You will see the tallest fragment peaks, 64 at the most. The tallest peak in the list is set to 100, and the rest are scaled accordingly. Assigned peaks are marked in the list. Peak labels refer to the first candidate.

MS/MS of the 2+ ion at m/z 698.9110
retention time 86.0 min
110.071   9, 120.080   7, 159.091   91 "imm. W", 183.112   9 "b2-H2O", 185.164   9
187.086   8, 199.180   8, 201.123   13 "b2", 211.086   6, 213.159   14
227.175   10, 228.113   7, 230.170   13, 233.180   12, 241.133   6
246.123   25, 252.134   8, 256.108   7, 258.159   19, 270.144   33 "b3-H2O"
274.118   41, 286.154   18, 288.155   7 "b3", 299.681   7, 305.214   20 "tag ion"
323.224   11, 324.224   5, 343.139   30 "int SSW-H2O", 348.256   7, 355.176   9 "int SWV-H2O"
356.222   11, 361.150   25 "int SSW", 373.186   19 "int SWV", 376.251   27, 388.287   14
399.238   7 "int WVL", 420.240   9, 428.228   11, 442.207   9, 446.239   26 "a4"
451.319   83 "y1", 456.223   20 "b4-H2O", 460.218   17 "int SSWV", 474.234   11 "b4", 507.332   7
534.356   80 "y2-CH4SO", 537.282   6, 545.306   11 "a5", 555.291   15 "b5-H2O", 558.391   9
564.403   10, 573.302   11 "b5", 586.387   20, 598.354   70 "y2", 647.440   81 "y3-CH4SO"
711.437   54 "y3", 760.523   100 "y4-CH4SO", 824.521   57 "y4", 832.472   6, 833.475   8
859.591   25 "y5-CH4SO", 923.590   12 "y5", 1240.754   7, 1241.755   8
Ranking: {"LSSWVLLM(ox)K(tmtpro)": "high"}
Precursor error: -3.3 ppm
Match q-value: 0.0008
Source protein: Alpha-1-antitrypsin (SERPINA1, P01009)
Location: 259-267
Observed mass: 1395.807 Da
Order taken from the database: L1-S2

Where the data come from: The sample originates from Homo sapiens. Proteolytic enzyme: trypsin. Fragment spectra were generated by HCD and measured on Orbitrap Exploris 480.